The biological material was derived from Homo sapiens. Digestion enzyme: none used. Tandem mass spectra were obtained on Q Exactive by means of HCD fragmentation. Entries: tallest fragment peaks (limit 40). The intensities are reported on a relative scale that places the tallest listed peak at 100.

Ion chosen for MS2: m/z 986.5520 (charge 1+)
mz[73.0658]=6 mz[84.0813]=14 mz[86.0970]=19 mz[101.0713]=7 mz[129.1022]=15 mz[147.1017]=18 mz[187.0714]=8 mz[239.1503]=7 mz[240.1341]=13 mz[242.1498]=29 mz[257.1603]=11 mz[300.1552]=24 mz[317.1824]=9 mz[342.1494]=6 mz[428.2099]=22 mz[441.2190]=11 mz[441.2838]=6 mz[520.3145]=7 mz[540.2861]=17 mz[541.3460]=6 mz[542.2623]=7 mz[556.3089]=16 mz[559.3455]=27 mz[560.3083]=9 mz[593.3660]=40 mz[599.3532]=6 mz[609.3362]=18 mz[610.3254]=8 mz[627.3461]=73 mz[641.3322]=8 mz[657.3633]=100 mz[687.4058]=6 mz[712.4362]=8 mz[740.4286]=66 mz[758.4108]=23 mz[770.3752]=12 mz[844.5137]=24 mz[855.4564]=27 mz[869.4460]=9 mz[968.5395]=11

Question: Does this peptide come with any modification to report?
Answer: No modifications to list.

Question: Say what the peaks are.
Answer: 627.3461 = b6; 740.4286 = b7; 242.1498 = internal-LQ; 855.4564 = b8; 559.3455 = y5; 300.1552 = b3; 428.2099 = b4; 86.0970 = imm L/I; 609.3362 = b6-H2O; 556.3089 = b5; 84.0813 = imm K-NH3; 257.1603 = internal-QK; 968.5395 = prec-H2O; 187.0714 = b2; 610.3254 = b6-NH3; 712.4362 = a7; 101.0713 = imm Q; 687.4058 = y6; 599.3532 = a6; 441.2838 = internal-LQKA

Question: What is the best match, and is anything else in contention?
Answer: GELQKAIDL 99%
Probably mixed in: VETPPM(+15.99)VVV (1+, m/z 986.52): 560.3083 = y5; 657.3633 = y6; 758.4108 = y7; 770.3752 = b7; 869.4460 = b8